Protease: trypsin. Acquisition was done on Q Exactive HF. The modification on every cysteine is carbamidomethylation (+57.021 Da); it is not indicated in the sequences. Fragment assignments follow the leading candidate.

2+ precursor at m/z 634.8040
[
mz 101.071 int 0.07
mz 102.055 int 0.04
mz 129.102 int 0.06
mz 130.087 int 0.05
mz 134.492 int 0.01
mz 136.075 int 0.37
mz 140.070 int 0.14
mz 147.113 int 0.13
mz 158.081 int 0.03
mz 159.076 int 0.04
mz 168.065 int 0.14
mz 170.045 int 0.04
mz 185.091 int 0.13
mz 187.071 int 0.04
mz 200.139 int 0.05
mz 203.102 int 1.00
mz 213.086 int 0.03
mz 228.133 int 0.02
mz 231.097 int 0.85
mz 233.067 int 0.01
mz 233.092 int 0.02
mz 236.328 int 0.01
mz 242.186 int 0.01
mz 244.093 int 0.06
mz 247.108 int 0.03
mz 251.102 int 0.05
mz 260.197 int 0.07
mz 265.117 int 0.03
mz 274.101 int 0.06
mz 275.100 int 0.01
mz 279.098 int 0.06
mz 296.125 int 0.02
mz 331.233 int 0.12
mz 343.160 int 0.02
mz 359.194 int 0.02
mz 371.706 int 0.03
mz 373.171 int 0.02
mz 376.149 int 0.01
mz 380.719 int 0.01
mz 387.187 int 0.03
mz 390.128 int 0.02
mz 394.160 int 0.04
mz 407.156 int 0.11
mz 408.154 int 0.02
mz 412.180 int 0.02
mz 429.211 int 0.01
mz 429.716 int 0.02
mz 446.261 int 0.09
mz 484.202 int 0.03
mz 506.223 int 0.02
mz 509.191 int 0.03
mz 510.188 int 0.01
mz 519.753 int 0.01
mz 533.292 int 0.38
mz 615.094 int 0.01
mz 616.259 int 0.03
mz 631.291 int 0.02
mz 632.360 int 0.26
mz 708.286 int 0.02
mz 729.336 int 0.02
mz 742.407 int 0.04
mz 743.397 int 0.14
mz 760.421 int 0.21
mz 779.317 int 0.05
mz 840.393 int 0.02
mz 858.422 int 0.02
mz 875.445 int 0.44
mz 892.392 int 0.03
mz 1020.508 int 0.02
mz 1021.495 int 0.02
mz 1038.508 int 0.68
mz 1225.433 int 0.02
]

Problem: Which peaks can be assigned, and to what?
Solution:
101.071 imm. Q
102.055 imm. E
129.102 y1-18
130.087 y1-17
136.075 imm. Y
147.113 y1
159.076 int(DA-28)
187.071 int(DA)
200.139 int(QV-28)
203.102 a2
213.086 b2-18
228.133 int(QV)
231.097 b2
242.186 y2-18
244.093 int(DQ)
251.102 int(YD-28)
260.197 y2
274.101 int(SDA)
279.098 int(YD)
331.233 y3
343.160 int(DQV)
371.706 y7-18^2
373.171 int(VSDA)
376.149 b3-18
387.187 int(SDAL)
394.160 b3
407.156 int(YDQ)
429.716 y8-17^2
446.261 y4
506.223 int(YDQV)
509.191 b4
519.753 y9^2
533.292 y5
632.360 y6
742.407 y7-18
743.397 y7-17
760.421 y7
858.422 y8-17
875.445 y8
1038.508 y9

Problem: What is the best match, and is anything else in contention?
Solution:
- TEYDQVSDALK, probability 99%

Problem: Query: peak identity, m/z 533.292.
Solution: m/z 533.292 is assigned as y5, that is, the last 5 residues (SDALK), charge 1+.

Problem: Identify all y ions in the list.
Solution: y1, y2, y3, y4, y5, y6, y7, y8 and y9.

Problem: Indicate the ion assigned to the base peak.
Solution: Ion: a2. m/z: 203.102. Corresponds to the first 2 residues (TE), charge 1+, minus CO.